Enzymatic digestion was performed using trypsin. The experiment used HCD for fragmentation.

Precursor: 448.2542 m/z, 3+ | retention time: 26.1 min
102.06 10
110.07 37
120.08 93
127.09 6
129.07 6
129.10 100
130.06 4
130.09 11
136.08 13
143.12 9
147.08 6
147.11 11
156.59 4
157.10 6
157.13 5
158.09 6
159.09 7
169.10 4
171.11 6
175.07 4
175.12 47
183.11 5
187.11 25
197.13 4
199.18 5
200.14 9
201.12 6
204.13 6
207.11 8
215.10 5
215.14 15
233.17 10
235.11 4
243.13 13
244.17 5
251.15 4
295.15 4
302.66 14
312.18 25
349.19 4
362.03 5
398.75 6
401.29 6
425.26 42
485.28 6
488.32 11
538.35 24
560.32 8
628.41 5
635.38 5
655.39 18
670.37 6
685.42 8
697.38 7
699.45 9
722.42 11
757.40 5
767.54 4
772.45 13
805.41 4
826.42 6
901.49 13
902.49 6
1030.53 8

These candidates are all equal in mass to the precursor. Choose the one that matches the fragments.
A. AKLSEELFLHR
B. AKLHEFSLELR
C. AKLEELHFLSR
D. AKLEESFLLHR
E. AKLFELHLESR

Best fit: D
b and y ions matched in the spectrum: 7 for A, 3 for B, 5 for C, 11 for D and 3 for E.

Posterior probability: 98%
Peak identities: imm(F) 120.08; y1 175.12; y3 425.26; imm(H) 110.07; y2 312.18; y4 538.35; int(LE-28) 215.14; y7 901.49; y6 772.45; int(LE) 243.13; imm(E) 102.06; b2 200.14; y8 1030.53; y5 685.42; int(SF-28) 207.11; y1-17 158.09; b2-17 183.11; y2-17 295.15; int(SF) 235.11; int(LH) 251.15; y2^2 156.59; b7 805.41